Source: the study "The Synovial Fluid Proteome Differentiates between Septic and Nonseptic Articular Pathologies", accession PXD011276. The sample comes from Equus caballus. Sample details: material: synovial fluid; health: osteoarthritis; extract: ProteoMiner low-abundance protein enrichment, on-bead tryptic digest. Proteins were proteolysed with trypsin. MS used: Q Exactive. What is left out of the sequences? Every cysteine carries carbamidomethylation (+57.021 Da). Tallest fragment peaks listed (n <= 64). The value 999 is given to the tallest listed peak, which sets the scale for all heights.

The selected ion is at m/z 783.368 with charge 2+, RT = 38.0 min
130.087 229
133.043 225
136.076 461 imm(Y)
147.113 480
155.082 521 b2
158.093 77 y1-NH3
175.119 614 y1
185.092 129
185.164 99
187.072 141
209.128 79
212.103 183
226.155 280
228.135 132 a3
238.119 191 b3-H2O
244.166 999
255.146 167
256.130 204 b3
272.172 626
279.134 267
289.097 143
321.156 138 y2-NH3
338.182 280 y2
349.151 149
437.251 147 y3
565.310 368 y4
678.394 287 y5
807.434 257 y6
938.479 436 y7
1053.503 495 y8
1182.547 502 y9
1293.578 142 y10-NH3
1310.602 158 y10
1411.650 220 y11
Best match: GPTQEDMEIQVYR [99%]
PTMs: none
Elemental formula: C66H104N18O24S
Backbone bonds with an ion: 11 of 12
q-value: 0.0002
Source protein: ADAM metallopeptidase with thrombospondin type 1 motif 13 (ADAMTS13, A0A9L0SAN3)
Position in protein: 783-795
Order taken from the database: G1-P2